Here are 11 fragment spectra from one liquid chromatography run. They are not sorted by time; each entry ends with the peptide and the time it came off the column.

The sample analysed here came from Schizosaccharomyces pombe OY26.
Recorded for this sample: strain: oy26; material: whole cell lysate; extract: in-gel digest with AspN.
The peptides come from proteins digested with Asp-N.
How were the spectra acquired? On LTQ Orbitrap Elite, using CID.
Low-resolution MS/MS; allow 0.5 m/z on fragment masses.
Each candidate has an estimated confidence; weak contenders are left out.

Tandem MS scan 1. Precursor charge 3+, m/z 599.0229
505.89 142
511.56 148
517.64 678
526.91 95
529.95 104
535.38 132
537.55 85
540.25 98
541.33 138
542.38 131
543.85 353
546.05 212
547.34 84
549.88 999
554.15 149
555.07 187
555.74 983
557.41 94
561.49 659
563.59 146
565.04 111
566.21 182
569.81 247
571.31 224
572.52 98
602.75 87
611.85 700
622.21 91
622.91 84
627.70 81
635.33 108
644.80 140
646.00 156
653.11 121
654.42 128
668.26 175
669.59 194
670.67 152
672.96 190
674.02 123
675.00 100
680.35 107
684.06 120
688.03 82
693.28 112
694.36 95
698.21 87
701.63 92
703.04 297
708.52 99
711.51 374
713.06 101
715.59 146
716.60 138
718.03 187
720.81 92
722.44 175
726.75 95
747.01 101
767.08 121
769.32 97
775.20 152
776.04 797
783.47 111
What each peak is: b5 = 654.42 | b10(2+) = 611.85 | b12(2+) +IS = 711.51 | b13(3+) +K = 517.64
Shortlist:
  DLLRRLNPKDISKNL: high
RT: 73.2 min

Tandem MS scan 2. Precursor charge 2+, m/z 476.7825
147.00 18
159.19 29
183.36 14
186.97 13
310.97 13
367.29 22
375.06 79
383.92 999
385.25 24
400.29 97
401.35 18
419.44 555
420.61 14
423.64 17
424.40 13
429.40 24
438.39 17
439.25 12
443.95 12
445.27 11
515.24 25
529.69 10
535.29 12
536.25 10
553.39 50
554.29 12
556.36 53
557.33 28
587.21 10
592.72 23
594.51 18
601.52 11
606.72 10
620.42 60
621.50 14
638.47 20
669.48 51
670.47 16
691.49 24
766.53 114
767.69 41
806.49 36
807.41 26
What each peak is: y4 = 400.29 | y5 +R = 556.36 | y6 +I = 669.48 | y7 +P = 766.53 | y7(2+) = 383.92 | y8(2+) +A = 419.44 | b5 = 553.39 | b8 +PGV = 806.49 | a2 = 159.19 | y4+i = 401.35 | b5+i = 554.29 | y6+i = 670.47 | y7+i = 767.69
Shortlist:
  DAPIRPGVK: very high
RT: 39.7 min

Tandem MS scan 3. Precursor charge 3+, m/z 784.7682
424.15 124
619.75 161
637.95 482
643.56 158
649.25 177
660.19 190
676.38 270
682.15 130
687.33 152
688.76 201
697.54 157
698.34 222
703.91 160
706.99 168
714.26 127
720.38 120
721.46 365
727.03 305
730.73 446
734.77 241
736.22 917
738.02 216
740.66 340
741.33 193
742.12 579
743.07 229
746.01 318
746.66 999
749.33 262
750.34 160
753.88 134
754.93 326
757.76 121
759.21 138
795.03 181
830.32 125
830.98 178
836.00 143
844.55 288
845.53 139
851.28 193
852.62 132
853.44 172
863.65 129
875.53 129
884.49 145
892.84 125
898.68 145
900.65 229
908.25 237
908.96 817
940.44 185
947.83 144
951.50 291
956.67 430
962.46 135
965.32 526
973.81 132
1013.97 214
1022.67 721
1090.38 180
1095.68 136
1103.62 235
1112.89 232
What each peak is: y3 +NYK = 424.15 | y11(2+) = 706.99 | y18(3+) = 746.66 | b6 = 697.54 | b8 +NE = 940.44 | b11(2+) +QLH = 660.19 | b12(2+) +R = 738.02 | b13(2+) +N = 795.03 | b14(2+) +V = 844.55 | b15(2+) +K = 908.96 | b16(2+) +I = 965.32 | b18(2+) +NY = 1103.62 | b18(3+) = 736.22
Shortlist:
  DALLRQNEQLHRNVKINYK: very high
RT: 51.3 min

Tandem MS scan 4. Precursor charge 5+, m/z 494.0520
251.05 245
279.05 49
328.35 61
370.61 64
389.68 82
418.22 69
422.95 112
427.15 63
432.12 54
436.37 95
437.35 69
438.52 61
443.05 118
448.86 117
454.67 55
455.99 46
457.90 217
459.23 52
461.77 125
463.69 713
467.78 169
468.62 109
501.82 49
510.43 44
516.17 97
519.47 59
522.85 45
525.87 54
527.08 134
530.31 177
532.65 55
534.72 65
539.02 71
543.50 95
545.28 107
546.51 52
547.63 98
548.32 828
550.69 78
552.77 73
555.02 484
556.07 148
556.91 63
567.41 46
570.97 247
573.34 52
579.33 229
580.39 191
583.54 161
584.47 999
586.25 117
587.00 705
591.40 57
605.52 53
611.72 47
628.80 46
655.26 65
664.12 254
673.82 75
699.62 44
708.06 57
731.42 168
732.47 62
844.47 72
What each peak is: y3 +KRE = 432.12 | y4 +L = 545.28 | y5 +W = 731.42 | y6 +I = 844.47 | y6(2+) = 422.95 | y8(2+) +AH = 527.08 | y10(3+) +GG = 389.68 | y11(2+) +C(+57.02) = 664.12 | y11(3+) = 443.05 | b2 +DY = 279.05 | b9(2+) = 570.97 | a2 = 251.05 | y5+i = 732.47
Shortlist:
  DYAKRLTEYC(+57.02)GGAHIWLKRE: very high
RT: 65.8 min

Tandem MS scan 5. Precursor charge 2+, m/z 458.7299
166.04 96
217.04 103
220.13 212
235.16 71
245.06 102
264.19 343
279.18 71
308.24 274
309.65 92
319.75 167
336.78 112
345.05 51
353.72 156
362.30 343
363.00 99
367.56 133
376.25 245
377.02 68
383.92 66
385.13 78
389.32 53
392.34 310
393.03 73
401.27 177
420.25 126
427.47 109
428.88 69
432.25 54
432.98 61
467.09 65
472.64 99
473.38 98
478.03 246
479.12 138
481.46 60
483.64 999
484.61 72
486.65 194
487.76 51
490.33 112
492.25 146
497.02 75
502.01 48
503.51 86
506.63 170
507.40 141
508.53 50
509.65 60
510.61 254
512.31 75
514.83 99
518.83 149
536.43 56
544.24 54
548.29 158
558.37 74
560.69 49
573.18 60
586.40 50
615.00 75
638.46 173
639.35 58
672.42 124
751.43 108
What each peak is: y1 +F = 166.04 | y2 +L = 279.18 | y5 +KHQ = 672.42 | y5(2+) = 336.78 | b2 +DE = 245.06 | b5 +KHQ = 638.46 | b6 +L = 751.43 | y3-18 = 389.32 | y6-18(2+) = 392.34 | b4-18 = 492.25 | b5+i = 639.35
Shortlist:
  DEKHQLF: very high
RT: 48.6 min

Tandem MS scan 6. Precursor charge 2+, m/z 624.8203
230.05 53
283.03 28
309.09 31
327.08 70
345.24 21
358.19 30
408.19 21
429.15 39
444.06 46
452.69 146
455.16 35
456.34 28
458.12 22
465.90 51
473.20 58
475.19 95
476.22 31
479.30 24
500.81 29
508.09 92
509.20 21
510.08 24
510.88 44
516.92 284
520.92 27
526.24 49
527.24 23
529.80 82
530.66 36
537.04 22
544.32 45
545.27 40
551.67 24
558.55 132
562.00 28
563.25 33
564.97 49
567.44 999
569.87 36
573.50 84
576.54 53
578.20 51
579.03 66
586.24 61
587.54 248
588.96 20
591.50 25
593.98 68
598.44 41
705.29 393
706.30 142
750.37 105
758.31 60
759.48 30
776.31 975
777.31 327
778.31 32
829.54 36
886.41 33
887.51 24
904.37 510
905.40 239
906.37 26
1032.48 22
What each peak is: y4 = 475.19 | y6 +TE = 705.29 | y7 +A = 776.31 | y8 +K = 904.37 | y8(2+) = 452.69 | y9 +K = 1032.48 | y9(2+) = 516.92 | y10(2+) +T = 567.44 | b3 +DTK = 345.24 | b4 +K = 473.20 | b5 +A = 544.32 | b10(2+) = 587.54 | y4-17 = 458.12 | y5-18 = 586.24 | y7-18 = 758.31 | y8-18 = 886.41 | b3-18 = 327.08 | b4-18 = 455.16 | b5-18 = 526.24 | y4+i = 476.22 | y6+i = 706.30 | y7-18+i = 759.48 | y7+i = 777.31 | y8-18+i = 887.51 | y8+i = 905.40
Shortlist:
  DTKKATERGWG: very high
RT: 32.0 min

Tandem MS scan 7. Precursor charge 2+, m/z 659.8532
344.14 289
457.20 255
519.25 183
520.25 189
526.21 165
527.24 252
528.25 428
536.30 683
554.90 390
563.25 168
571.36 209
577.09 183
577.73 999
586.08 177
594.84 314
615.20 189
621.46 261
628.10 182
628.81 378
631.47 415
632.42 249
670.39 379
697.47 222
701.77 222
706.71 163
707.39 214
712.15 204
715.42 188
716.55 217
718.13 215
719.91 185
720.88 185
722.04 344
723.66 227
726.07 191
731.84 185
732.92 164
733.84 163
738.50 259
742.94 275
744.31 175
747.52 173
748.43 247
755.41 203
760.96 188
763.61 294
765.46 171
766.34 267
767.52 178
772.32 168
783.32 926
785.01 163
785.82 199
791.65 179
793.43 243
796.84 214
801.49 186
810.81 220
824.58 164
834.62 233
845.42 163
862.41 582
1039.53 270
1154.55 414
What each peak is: y4 = 536.30 | y6 +VI = 748.43 | y7 +N = 862.41 | b3 +DDL = 344.14 | b4 +I = 457.20 | b5 +N = 571.36 | b6 +V = 670.39 | b7 +I = 783.32 | b9 +KQ = 1039.53 | y4-17 = 519.25 | y7-17 = 845.42 | b7-18 = 765.46 | b7-17 = 766.34
Shortlist:
  DDLINVIKQNF: very high
RT: 115.7 min

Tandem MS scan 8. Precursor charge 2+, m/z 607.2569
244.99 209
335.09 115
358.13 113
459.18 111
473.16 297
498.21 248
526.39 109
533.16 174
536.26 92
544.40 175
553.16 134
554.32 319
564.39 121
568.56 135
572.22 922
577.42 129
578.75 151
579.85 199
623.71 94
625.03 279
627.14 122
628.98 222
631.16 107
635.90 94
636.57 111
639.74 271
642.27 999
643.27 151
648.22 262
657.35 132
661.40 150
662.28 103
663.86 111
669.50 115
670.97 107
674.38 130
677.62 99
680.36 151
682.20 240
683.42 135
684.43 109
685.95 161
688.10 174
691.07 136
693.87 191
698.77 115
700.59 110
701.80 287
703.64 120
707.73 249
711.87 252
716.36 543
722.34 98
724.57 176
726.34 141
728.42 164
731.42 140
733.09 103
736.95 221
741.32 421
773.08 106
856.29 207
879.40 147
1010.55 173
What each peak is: y3 +MNA = 335.09 | y4 +Y = 498.21 | y6 +GS = 642.27 | y7 +V = 741.32 | y8 +D = 856.29 | b2 +DE = 244.99 | b3 +I = 358.13 | b4 +D = 473.16 | b5 +V = 572.22 | b7 +GS = 716.36 | b8 +Y = 879.40 | b5-18 = 554.32 | y6+i = 643.27
Shortlist:
  DEIDVGSYMNA: very high
RT: 104.2 min

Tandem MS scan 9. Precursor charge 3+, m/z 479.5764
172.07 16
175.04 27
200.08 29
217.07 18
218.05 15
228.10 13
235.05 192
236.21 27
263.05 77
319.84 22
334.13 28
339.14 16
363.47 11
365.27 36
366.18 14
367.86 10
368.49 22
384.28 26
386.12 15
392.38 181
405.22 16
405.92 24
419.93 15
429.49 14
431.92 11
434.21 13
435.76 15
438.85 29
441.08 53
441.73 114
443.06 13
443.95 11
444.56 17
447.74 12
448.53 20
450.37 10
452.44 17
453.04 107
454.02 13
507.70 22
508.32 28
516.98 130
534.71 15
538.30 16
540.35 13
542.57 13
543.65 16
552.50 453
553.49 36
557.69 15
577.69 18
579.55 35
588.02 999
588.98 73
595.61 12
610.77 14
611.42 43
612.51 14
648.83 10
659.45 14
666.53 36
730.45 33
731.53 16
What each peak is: y5(2+) = 319.84 | y6(2+) +E = 384.28 | y7(2+) +H = 453.04 | y8(2+) +Q = 516.98 | y9(2+) +A = 552.50 | y10(2+) +A = 588.02 | y10(3+) = 392.38 | y11(3+) +F = 441.73 | b2 +DF = 263.05 | b3 +A = 334.13 | a2 = 235.05
Shortlist:
  DFAAQHEHLRRG: very high
RT: 35.5 min

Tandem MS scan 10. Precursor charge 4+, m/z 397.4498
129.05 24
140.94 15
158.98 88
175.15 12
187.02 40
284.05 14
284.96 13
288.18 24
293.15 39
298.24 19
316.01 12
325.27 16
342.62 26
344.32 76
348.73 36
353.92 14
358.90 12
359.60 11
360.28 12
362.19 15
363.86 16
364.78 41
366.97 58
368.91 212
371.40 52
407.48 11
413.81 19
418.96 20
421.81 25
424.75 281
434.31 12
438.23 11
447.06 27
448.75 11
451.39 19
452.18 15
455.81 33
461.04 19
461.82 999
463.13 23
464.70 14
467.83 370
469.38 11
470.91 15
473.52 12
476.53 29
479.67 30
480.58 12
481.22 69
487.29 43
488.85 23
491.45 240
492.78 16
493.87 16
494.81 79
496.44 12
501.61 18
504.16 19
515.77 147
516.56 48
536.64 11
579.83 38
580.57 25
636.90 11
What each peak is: y6(2+) = 421.81 | y7(2+) +M = 487.29 | y8(2+) +G = 515.77 | y9(2+) +K = 579.83 | y10(3+) +L = 424.75 | y11(3+) +E = 467.83 | y12(3+) +A = 491.45 | b2 +DA = 187.02 | y11-18(3+) = 461.82 | a2 or b3(2+) = 158.98
Shortlist:
  DAELKGMKEC(+57.02)HIR: very high
RT: 40.1 min

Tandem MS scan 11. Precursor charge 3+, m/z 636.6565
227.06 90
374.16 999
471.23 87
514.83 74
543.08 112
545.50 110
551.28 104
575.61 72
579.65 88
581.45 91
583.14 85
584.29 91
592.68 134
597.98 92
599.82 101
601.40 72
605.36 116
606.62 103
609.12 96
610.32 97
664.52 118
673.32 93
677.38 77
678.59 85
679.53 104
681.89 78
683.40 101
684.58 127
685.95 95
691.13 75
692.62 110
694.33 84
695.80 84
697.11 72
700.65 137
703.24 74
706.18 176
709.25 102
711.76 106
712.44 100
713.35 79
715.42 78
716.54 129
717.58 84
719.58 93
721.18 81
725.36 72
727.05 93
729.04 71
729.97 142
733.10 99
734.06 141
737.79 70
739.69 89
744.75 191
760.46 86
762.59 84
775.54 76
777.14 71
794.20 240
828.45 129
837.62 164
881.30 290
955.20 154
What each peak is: y5 = 551.28 | y6 +L = 664.52 | b7 = 715.42 | b8 +I = 828.45 | b9(2+) +L = 471.23 | b10(2+) +S = 514.83 | b13(2+) +SEL = 679.53 | b14(2+) +T = 729.97 | b15(2+) +K = 794.20 | b16(2+) +S = 837.62 | b17(2+) +S = 881.30 | y7-18 = 775.54
Shortlist:
  DAKNTNAILSSELTKSSE: very high
RT: 68.6 min